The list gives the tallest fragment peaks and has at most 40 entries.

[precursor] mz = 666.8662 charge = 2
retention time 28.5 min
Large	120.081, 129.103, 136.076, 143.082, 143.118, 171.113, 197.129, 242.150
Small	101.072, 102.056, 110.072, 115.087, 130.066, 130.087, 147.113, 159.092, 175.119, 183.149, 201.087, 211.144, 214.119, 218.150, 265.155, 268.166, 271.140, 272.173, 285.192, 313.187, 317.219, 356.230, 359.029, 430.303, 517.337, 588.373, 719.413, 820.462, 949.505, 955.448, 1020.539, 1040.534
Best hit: GLAAAETMASLVAK (99%)
PTMs: none | Chemical formula: C57H101N15O19S | Precursor error: +4.5 ppm | Intensity explained: 63% | Backbone bonds with an ion: 12 of 13 | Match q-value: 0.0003 | Organism: Nitrospira moscoviensis | Precursor neutral mass: 1331.718 Da | Residues the ladder does not order: G1-L2
Fragment matches:
m/z 147.113: y(1) +K
m/z 218.150: y(2) +A
m/z 317.219: y(3) +V
m/z 430.303: y(4) +L
m/z 517.337: y(5) +S
m/z 588.373: y(6) +A
m/z 719.413: y(7) +M
m/z 820.462: y(8) +T
m/z 949.505: y(9) +E
m/z 1020.539: y(10) +A
m/z 171.113: b(2) +GL
m/z 242.150: b(3) +A
m/z 313.187: b(4) +A
m/z 129.103: y(1)-18
m/z 130.087: y(1)-17
m/z 143.118: a(2)
m/z 285.192: a(4)
m/z 115.087: int(AA-28)
m/z 143.082: int(AA)
m/z 201.087: int(AE)
m/z 214.119: int(AAA)
m/z 102.056: E immonium

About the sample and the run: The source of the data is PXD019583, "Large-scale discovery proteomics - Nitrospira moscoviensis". organism=Nitrospira moscoviensis. The sample: strain: M-1; genome: NZ_CP011801.1; material: cells; medium: NOB mineral salts medium with nitrite; setting: membrane bioreactor, steady state; extract: membrane protein fraction (DDM solubilised). Cleaved with trypsin. Instrument for these spectra: Q Exactive.